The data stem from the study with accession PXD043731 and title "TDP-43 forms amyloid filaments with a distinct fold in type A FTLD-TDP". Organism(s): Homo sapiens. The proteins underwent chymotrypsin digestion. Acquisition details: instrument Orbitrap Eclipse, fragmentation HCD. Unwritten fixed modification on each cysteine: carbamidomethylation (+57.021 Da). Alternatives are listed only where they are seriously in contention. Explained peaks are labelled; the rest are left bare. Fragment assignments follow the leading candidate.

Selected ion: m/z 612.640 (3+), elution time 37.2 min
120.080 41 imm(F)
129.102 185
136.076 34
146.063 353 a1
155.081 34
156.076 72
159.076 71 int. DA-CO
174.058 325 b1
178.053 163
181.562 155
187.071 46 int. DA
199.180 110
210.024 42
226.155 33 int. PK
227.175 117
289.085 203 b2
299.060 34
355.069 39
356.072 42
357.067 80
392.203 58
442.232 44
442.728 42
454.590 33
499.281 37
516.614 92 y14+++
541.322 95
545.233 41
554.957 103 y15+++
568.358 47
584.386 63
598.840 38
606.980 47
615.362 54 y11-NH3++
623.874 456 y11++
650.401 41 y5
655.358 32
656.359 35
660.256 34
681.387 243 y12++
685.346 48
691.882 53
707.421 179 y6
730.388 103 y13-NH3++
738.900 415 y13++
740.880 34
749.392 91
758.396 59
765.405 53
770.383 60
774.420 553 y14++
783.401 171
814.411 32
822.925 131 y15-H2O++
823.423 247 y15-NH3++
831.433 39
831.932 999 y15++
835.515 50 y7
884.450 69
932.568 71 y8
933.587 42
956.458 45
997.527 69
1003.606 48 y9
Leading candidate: [+42.0106]-MDADDSRAPKGSLRKF [0.99]
Mods: acetylation on the N-terminus; Molecular formula: C77H126N24O26S; Theoretical neutral mass: 1834.8996 Da; Share of listed intensity explained: 65%; Organism: Homo sapiens; Neutral mass: 1834.898 Da; Residues the ladder does not order: S6-R7, S12-F16